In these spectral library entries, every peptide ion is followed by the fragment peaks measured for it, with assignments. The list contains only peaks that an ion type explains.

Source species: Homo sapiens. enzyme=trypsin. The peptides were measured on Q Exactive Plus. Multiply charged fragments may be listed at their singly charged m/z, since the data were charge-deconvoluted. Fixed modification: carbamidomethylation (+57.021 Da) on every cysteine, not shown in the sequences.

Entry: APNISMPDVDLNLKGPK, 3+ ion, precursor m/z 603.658
MZ 104.053 INT 2.13 [imm M]
MZ 129.102 INT 15.17 [y1-H2O+]
MZ 130.087 INT 2.38 [y1-NH3+]
MZ 141.102 INT 18.25 [a2+]
MZ 147.113 INT 4.08 [y1+]
MZ 169.097 INT 7.67 [b2+]
MZ 283.140 INT 13.33 [b3+]
MZ 301.187 INT 6.98 [y3+]
MZ 312.157 INT 4.29 [internal PDV]
MZ 325.186 INT 4.86 [internal PNI]
MZ 385.251 INT 14.76 [y7++]
MZ 427.185 INT 3.37 [internal PDVD]
MZ 429.283 INT 6.30 [y4+]
MZ 492.295 INT 4.65 [y9++]
MZ 589.834 INT 3.27 [y11-NH3++]
MZ 614.295 INT 3.02 [b6+]
MZ 656.404 INT 6.71 [y6+]
MZ 763.917 INT 10.47 [y14++]
MZ 769.488 INT 11.71 [y7+]
MZ 820.940 INT 8.06 [y15++]
MZ 826.368 INT 5.03 [b8+]
MZ 884.510 INT 28.81 [y8+]
MZ 983.598 INT 5.50 [y9+]
MZ 1098.618 INT 2.82 [y10+]
MZ 1195.669 INT 100.00 [y11+]
MZ 1326.708 INT 8.95 [y12+]
MZ 1413.735 INT 33.25 [y13+]
MZ 1737.924 INT 60.35 [y16+]
MZ 1808.950 INT 14.44 [precursor+]
ID confidence: secure, 99%